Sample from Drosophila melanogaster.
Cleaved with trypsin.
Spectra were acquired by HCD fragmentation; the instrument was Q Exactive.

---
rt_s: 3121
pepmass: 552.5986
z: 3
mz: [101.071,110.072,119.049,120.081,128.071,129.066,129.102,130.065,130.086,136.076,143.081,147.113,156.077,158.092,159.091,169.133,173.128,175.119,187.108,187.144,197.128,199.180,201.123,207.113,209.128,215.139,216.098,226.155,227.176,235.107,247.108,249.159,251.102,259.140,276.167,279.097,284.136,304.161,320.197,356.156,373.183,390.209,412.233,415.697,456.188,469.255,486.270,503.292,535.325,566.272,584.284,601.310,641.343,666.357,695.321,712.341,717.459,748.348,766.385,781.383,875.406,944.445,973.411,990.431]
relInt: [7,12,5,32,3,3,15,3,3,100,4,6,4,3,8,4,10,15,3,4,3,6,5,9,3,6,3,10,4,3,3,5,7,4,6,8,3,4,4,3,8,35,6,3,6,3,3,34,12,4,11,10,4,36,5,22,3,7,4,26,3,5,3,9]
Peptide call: KPWGDQYDYLNTR
Confidence: 0.99
Next best: -
Error: +0.0 ppm
Matched intensity: 65%
Bond coverage: 11 of 12
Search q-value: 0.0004
Protein match: Protein piwi (piwi, Q9VKM1)
Organism: Drosophila melanogaster
Stretches of unproven order: K1-P2
Assigned peaks: 101.071 -> immonium Q, 136.076 -> immonium Y, 158.092 -> y1-NH3, 159.091 -> immonium W, 175.119 -> y1, 209.128 -> b2-NH3, 216.098 -> internal NT, 226.155 -> b2, 251.102 -> internal YD-CO, 259.140 -> y2-NH3, 276.167 -> y2, 279.097 -> internal YD, 373.183 -> y3-NH3, 390.209 -> y3, 412.233 -> b3, 456.188 -> internal PWGD, 469.255 -> b4, 486.270 -> y4-NH3, 503.292 -> y4, 566.272 -> b5-H2O, 584.284 -> b5, 666.357 -> y5, 695.321 -> b6-NH3, 712.341 -> b6, 781.383 -> y6, 875.406 -> b7, 944.445 -> y7, 973.411 -> b8-NH3, 990.431 -> b8